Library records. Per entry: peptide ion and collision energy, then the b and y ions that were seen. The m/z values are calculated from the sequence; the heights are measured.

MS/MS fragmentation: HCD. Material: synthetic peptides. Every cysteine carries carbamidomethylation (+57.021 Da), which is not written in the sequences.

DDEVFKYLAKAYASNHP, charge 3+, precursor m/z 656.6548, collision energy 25
116.071 67 y1
231.061 42 b2
360.104 92 b3
444.222 25 y8 2+
454.204 17 y4
459.172 33 b4
525.242 42 y5
536.283 8 y10 2+
606.241 8 b5
617.814 25 y11 2+
640.830 50 b11 2+
681.862 17 y12 2+
688.305 58 y6
755.396 100 y13 2+
759.342 67 y7
804.930 33 y14 2+
858.417 58 b15 2+
869.452 25 y15 2+
887.437 8 y8
897.399 17 b7
926.965 92 y16 2+
1010.483 17 b8
1081.520 33 b9

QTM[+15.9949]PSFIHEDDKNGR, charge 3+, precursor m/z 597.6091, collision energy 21
230.114 6 b2
295.156 3 y5 2+
377.149 3 b3
485.720 6 y8 2+
542.263 3 y9 2+
615.797 6 y10 2+
659.313 6 y11 2+
707.839 100 y12 2+
781.357 26 y13 2+
831.881 6 y14 2+

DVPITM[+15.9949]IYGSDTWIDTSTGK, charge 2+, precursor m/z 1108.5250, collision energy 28
204.134 4 y2
215.103 1 b2
305.182 1 y3
312.155 8 b3
392.214 6 y4
425.239 3 b4
493.262 7 y5
526.287 3 b5
608.289 16 y6
673.323 5 b6
721.373 7 y7
786.407 6 b7
896.409 6 y16 2+
907.452 5 y8
949.470 4 b8
1001.477 100 y18 2+
1006.491 1 b9
1008.500 6 y9
1123.527 7 y10
1210.559 8 y11
1267.580 28 y12
1430.643 26 y13
1543.728 7 y14
1690.763 2 y15
1791.811 1 y16

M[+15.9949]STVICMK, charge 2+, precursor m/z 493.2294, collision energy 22
147.113 19 y1
235.075 75 b2
278.153 13 y2
325.672 4 y5 2+
336.122 15 b3
376.196 4 y6 2+
435.191 6 b4
438.184 58 y3
551.268 87 y4
650.336 73 y5
751.384 100 y6
838.416 39 y7

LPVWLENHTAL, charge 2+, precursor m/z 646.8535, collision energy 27
132.102 4 y1
203.139 4 y2
211.144 51 b2
304.187 6 y3
310.213 33 b3
441.246 7 y4
492.251 4 y8 2+
495.264 23 b8 2+
496.292 26 b4
541.785 6 y9 2+
545.788 55 b9 2+
555.289 10 y5
581.306 59 b10 2+
590.311 100 y10 2+
609.376 10 b5
684.331 24 y6
738.419 4 b6
797.415 46 y7
983.495 80 y8
989.520 10 b8
1082.563 37 y9
1090.568 3 b9
1161.605 4 b10
1179.616 13 y10

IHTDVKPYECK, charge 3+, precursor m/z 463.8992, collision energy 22
251.150 44 b2
307.143 9 y2
347.698 3 b6 2+
348.655 44 y5 2+
352.198 3 b3
412.702 6 y6 2+
462.236 75 y7 2+
467.225 44 b4
519.750 6 y8 2+
542.277 6 b9 2+
566.293 22 b5
570.274 100 y9 2+
599.249 6 y4
638.803 22 y10 2+
694.388 6 b6
696.302 62 y5

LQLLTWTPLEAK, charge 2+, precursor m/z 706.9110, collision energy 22
147.113 2 y1
218.150 9 y2
242.150 100 b2
347.193 3 y3
355.234 69 b3
468.318 24 b4
557.329 22 y5
569.366 13 b5
586.340 5 y10 2+
650.369 6 y11 2+
658.377 25 y6
755.445 6 b6
844.456 29 y7
856.493 4 b7
945.504 46 y8
1058.588 27 y9
1171.672 39 y10
1195.672 1 b10

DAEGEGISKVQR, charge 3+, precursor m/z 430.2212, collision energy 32
175.119 15 y1
187.071 48 b2
265.674 3 y4 2+
303.178 13 y2
309.190 14 y5 2+
316.114 4 b3
365.732 4 y6 2+
373.135 4 b4
394.243 27 y7 2+
402.246 30 y3
458.764 8 y8 2+
487.275 42 y9 2+
530.341 20 y4
551.796 18 y10 2+
587.315 1 y11 2+
617.373 100 y5
730.457 9 y6
787.478 31 y7
916.521 3 y8
973.543 3 y9